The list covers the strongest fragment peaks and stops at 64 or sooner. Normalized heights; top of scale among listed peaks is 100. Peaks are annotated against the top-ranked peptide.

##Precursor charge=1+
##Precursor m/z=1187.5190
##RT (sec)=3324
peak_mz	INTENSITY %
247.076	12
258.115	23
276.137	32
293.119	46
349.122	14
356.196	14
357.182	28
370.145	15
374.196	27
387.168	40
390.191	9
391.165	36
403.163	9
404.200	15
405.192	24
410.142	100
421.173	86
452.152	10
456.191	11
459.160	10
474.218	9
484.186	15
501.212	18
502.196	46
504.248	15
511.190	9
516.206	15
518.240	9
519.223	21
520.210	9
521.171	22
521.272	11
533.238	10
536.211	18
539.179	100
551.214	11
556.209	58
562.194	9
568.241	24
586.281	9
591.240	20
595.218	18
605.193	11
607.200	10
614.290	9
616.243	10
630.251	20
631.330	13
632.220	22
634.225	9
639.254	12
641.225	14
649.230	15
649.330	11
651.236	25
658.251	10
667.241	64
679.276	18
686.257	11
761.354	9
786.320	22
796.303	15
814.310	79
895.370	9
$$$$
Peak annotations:
374.20: y3 +QNI
521.27: y4 +F
649.33: y5 +Q
247.08: b2 +DM
410.14: b3 +Y
539.18: b4 +E
667.24: b5 +Q
814.31: b6 +F
356.20: y3-H2O
504.25: y4-NH3
761.35: y6-NH3
521.17: b4-H2O
649.23: b5-H2O
796.30: b6-H2O
511.19: a4
639.25: a5
786.32: a6
403.16: internal YEQ-H2O
404.20: internal QFQ
421.17: internal YEQ
518.24: internal QFQN
533.24: internal EQFQ
568.24: internal YEQF
Suggested sequence: DMYEQFQNI (secure)
PTMs: none
Chemical formula: C52H74N12O18S
Calculated monoisotopic mass: 1186.4965 Da
Mass error: +12.8 ppm
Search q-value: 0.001
Protein match: Signal recognition particle subunit SRP54 (SRP54, P61011)
Taxon: Homo sapiens
Measured neutral mass: 1186.512 Da
Order taken from the database: D1-M2, Q7-I9

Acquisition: Sample species: Homo sapiens. Sample details: material: pancreatic islets; clinical group: non-diabetic donor; treatment: none (untreated); extract: HLA class I-bound peptides (W6/32 immunoprecipitation). Undigested sample; no protease applied. Spectrometer: timsTOF SCP.